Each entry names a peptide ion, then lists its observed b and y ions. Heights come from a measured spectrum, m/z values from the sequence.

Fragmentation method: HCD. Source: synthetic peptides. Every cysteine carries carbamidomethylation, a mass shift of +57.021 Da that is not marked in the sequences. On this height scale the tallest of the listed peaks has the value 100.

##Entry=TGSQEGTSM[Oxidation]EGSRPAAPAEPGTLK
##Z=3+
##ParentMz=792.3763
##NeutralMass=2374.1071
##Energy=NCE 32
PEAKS
147.11(13) <y1>
159.08(40) <b2>
246.11(12) <b3>
260.20(17) <y2>
361.24(7) <y3>
374.17(12) <b4>
406.73(7) <y8^2>
418.27(3) <y4>
503.21(14) <b5>
515.32(100) <y5>
560.23(2) <b6>
604.34(3) <y12^2>
644.36(4) <y6>
647.86(5) <y13^2>
676.37(24) <y14^2>
740.89(20) <y15^2>
812.45(29) <y8>
814.41(12) <y16^2>
857.93(39) <y17^2>
883.49(5) <y9>
908.45(18) <y18^2>
936.96(90) <y19^2>
1001.48(53) <y20^2>
1051.58(10) <y11>
1065.51(8) <y21^2>
1109.03(4) <y22^2>
1137.54(3) <y23^2>
1860.80(2) <b19>

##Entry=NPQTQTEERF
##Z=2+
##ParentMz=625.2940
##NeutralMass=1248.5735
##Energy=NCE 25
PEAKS
166.09(2) <y1>
212.10(8) <b2>
322.19(6) <y2>
340.16(14) <b3>
405.19(1) <y6^2>
441.21(8) <b4>
451.23(11) <y3>
455.72(1) <y7^2>
519.75(11) <y8^2>
542.75(9) <b9^2>
568.27(100) <y9^2>
569.27(4) <b5>
580.27(11) <y4>
670.32(1) <b6>
681.32(22) <y5>
799.36(1) <b7>
809.38(14) <y6>
910.43(27) <y7>
928.40(1) <b8>
1038.49(9) <y8>
1135.54(1) <y9>

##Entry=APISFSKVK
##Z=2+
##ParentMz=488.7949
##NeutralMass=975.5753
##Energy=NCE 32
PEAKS
147.11(9) <y1>
169.10(43) <b2>
246.18(4) <y2>
282.18(5) <b3>
348.21(1) <y6^2>
369.21(4) <b4>
374.28(4) <y3>
404.75(3) <y7^2>
453.28(78) <y8^2>
461.31(10) <y4>
516.28(1) <b5>
603.31(1) <b6>
608.38(16) <y5>
695.41(100) <y6>
731.41(2) <b7>
808.49(53) <y7>
830.48(3) <b8>
905.55(8) <y8>

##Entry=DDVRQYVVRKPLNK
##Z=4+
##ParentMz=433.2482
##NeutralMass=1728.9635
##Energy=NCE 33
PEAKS
147.11(93) <y1>
231.06(38) <b2>
236.15(10) <y4^2>
243.62(4) <b4^2>
261.16(34) <y2>
307.65(3) <b5^2>
318.55(6) <y8^3>
374.24(8) <y3>
378.25(4) <y6^2>
427.78(70) <y7^2>
467.62(48) <y11^3>
471.29(17) <y4>
477.32(56) <y8^2>
486.23(18) <b4>
500.64(100) <y12^3>
538.99(43) <y13^3>
558.85(21) <y9^2>
599.39(4) <y5>
614.29(26) <b5>
622.88(7) <y10^2>
630.35(26) <b10^2>
735.41(16) <b12^2>
777.35(8) <b6>

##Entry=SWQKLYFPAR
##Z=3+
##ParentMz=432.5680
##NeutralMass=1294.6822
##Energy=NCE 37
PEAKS
172.11(12) <y3^2>
175.12(56) <y1>
245.64(1) <y4^2>
246.16(16) <y2>
274.12(21) <b2>
343.21(100) <y3>
402.18(6) <b3>
447.76(1) <y7^2>
490.28(39) <y4>
530.27(2) <b4>
643.36(11) <b5>
653.34(40) <y5>
766.42(35) <y6>
806.42(3) <b6>
894.52(6) <y7>

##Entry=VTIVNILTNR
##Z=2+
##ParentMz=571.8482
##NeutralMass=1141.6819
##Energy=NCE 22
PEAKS
175.12(4) <y1>
201.12(33) <b2>
289.16(8) <y2>
314.21(20) <b3>
390.21(34) <y3>
413.28(25) <b4>
415.25(4) <y7^2>
471.79(31) <y8^2>
503.29(58) <y4>
522.31(12) <y9^2>
527.32(9) <b5>
616.38(21) <y5>
640.40(16) <b6>
730.42(100) <y6>
753.49(8) <b7>
829.49(78) <y7>
942.57(55) <y8>
1043.62(7) <y9>

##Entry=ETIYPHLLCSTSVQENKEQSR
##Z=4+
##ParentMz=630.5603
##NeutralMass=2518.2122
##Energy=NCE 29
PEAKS
175.12(1) <y1>
231.10(5) <b2>
262.15(1) <y2>
381.20(2) <y6^2>
390.21(3) <y3>
445.72(2) <y7^2>
509.75(5) <y8^2>
518.24(2) <y13^3>
519.25(4) <y4>
559.28(6) <y9^2>
602.80(16) <y10^2>
639.31(50) <y16^3>
647.35(3) <y5>
653.32(10) <y11^2>
671.67(100) <y17^3>
696.84(21) <y12^2>
726.02(22) <y18^3>
761.39(5) <y6>
763.71(5) <y19^3>
776.85(22) <y13^2>
797.40(1) <y20^3>
815.40(2) <b14^2>
833.40(23) <y14^2>
889.94(28) <y15^2>
890.43(31) <y7>
958.47(8) <y16^2>
1006.99(6) <y17^2>
1018.49(7) <y8>
1204.59(1) <y10>

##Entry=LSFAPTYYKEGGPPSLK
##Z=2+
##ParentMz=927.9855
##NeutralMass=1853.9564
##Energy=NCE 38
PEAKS
147.11(25) <y1>
201.12(35) <b2>
260.20(13) <y2>
347.23(6) <y3>
348.19(15) <b3>
419.23(5) <b4>
444.28(29) <y4>
456.76(5) <y9^2>
538.29(4) <y10^2>
541.33(100) <y5>
598.36(27) <y6>
619.82(4) <y11^2>
655.38(65) <y7>
718.87(7) <y13^2>
784.42(42) <y8>
912.51(37) <y9>
943.46(3) <b8>
1075.58(28) <y10>
1238.64(15) <y11>
1339.69(8) <y12>
1436.74(25) <y13>
1507.78(5) <y14>
1508.74(4) <b14>

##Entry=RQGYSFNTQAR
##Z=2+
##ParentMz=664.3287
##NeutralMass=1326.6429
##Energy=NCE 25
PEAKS
175.12(97) <y1>
246.16(12) <y2>
285.17(17) <b2>
342.19(6) <b3>
427.20(8) <b7^2>
475.26(13) <y4>
477.73(15) <b8^2>
505.25(19) <b4>
541.75(10) <b9^2>
577.27(23) <b10^2>
586.28(15) <y10^2>
589.31(10) <y5>
592.28(14) <b5>
736.37(8) <y6>
739.35(20) <b6>
823.41(13) <y7>
853.40(31) <b7>
954.44(25) <b8>
1043.49(25) <y9>
1082.50(25) <b9>
1153.54(70) <b10>
1171.55(100) <y10>

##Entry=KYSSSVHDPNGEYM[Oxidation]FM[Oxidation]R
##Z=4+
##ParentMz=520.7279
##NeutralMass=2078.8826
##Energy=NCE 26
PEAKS
175.12(6) <y1>
235.12(5) <y3^2>
292.17(3) <b2>
308.63(8) <y4^2>
322.15(10) <y2>
372.51(1) <b10^3>
379.20(1) <b3>
390.16(29) <y5^2>
391.52(1) <b11^3>
395.20(2) <b7^2>
452.71(12) <b8^2>
469.22(61) <y3>
501.24(6) <b9^2>
553.26(6) <b5>
558.26(18) <b10^2>
586.77(42) <b11^2>
616.26(40) <y4>
651.29(100) <b12^2>
732.82(35) <b13^2>
779.32(23) <y5>
789.39(4) <b7>
806.34(5) <b14^2>
904.42(8) <b8>

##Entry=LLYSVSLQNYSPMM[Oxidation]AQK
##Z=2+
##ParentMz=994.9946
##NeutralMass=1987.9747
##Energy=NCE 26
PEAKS
147.11(11) <y1>
227.18(27) <b2>
275.17(10) <y2>
346.21(21) <y3>
390.24(16) <b3>
477.27(17) <b4>
493.24(15) <y4>
576.34(12) <b5>
624.28(3) <y5>
663.37(16) <b6>
663.81(1) <y11^2>
707.33(3) <y12^2>
721.34(100) <y6>
756.86(4) <y13^2>
776.46(7) <b7>
800.38(6) <y14^2>
808.37(85) <y7>
881.91(25) <y15^2>
904.51(11) <b8>
938.45(3) <y16^2>
971.43(42) <y8>
1018.56(10) <b9>
1085.48(66) <y9>
1181.62(16) <b10>
1213.53(59) <y10>
1268.65(9) <b11>
1326.62(29) <y11>
1413.65(81) <y12>
1512.72(11) <y13>
1599.75(9) <y14>
1643.78(1) <b14>
1762.81(1) <y15>

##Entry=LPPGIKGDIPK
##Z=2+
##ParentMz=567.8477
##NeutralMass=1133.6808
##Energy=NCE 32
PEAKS
147.11(9) <y1>
211.14(19) <b2>
244.17(26) <y2>
357.25(7) <y3>
365.22(5) <b4>
414.25(3) <y8^2>
462.78(26) <y9^2>
472.28(1) <y4>
478.30(1) <b5>
511.31(100) <y10^2>
529.30(5) <y5>
657.39(4) <y6>
778.45(14) <b8>
827.50(6) <y8>
891.53(7) <b9>
924.55(76) <y9>
1021.60(3) <y10>

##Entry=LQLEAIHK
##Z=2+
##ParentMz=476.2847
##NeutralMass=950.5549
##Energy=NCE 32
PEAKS
147.11(9) <y1>
242.15(58) <b2>
284.17(39) <y2>
355.23(4) <b3>
355.71(2) <y6^2>
397.26(7) <y3>
419.74(5) <y7^2>
468.29(17) <y4>
484.28(1) <b4>
555.31(2) <b5>
597.34(24) <y5>
668.40(1) <b6>
710.42(100) <y6>
805.46(1) <b7>
838.48(10) <y7>